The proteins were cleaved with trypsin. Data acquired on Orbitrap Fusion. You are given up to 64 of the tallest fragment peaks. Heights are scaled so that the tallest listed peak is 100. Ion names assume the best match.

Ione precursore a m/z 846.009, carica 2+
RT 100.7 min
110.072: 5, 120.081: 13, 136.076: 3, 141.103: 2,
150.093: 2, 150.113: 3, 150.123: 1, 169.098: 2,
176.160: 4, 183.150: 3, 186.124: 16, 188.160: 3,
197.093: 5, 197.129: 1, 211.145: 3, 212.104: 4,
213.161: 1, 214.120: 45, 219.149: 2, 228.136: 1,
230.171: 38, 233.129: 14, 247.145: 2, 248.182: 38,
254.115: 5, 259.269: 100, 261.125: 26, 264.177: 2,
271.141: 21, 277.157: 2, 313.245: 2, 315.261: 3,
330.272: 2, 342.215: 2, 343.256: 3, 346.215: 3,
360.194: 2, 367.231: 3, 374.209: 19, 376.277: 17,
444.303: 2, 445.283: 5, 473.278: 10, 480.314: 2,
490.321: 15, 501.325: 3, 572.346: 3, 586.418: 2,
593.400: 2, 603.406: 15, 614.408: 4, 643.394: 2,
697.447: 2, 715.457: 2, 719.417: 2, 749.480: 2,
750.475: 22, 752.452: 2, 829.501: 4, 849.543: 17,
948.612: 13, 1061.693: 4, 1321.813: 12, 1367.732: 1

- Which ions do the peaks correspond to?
  F immonium (120.081), Y immonium (136.076), a2 (186.124), b2-NH3 (197.093), b2 (214.120), whole tag (230.171), b3-NH3 (254.115), b3 (271.141), internal VVF (346.215), internal VPY (360.194), internal PYI (374.209), y1 (376.277), internal VPYI (473.278), y2 (490.321), internal PYIVV (572.346), y3 (603.406), internal PYIVVF (719.417), y4 (750.475), y5 (849.543), y6 (948.612), y7 (1061.693), y9 (1321.813)

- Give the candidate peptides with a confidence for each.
  1) NVGVPYIVVFLNK[+229.1629], probability 99%

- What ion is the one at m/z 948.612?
  The peak at m/z 948.612 belongs to y6, i.e. the last 6 residues (VVFLNK), charge 1+.

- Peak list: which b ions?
  b2 and b3.

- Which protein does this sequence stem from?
  Elongation factor Tu (tuf, P33166), residues 126 to 138.